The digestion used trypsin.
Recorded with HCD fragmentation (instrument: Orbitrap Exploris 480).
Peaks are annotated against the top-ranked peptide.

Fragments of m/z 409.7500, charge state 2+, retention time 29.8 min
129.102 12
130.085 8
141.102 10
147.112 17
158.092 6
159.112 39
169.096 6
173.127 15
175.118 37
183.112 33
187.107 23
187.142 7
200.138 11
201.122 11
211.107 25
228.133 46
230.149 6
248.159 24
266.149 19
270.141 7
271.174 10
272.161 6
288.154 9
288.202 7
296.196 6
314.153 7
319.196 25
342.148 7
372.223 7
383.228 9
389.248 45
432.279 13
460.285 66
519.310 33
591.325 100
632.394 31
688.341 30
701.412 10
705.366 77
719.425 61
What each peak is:
129.102	y1-H2O
130.085	y1-NH3
147.112	y1
159.112	a2
169.096	b2-H2O
187.107	b2
230.149	y2-H2O
248.159	y2
270.141	SLS-H2O internal
272.161	SLA internal
288.154	SLS internal
319.196	y3
432.279	y4
519.310	y5
632.394	y6
701.412	y7-H2O
719.425	y7
Possible identities:
#1 VSLSLATK (firm, 99%)
PTMs: none; Monoisotopic mass: 817.4909 Da; Error: -6.7 ppm; Intensity explained: 36%; Bond coverage: 7 of 7; Observed mass: 817.485 Da
Probably mixed in: LNMATLR [z=2] - y1 175.118, b2 228.133, y2 288.202, y3 389.248, y4 460.285, y5 591.325, y6 705.366